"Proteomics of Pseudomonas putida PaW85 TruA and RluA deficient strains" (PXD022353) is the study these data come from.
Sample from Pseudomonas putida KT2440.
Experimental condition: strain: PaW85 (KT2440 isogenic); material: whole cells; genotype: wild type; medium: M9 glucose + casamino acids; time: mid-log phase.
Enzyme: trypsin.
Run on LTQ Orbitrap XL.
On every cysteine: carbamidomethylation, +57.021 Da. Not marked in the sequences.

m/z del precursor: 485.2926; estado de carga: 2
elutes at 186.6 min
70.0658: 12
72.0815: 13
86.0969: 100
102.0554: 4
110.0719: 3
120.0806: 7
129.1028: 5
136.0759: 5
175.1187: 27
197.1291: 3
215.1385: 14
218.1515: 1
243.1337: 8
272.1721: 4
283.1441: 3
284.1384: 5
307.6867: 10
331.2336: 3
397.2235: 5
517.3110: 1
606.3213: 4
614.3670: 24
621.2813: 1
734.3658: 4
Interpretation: ELLPWLAK
Confidence in the match: very high
Mods: none; Elemental formula: C48H76N10O11; Monoisotopic mass: 968.5695 Da; Share of listed intensity explained: 72%; Backbone bonds with an ion: 5 of 7; Protein: Ribosomal RNA large subunit methyltransferase J (rlmJ, Q88D82); Position in protein: 254-261; Observed mass: 968.571 Da
Annotation: 86.10 -> L/I immonium | 614.37 -> y5 | 215.14 -> a2 | 70.07 -> P immonium | 307.69 -> y5++ | 243.13 -> b2 | 397.22 -> internal LPW | 129.10 -> y1-H2O | 284.14 -> internal PW | 102.06 -> a1 | 331.23 -> y3 | 218.15 -> y2 | 517.31 -> y4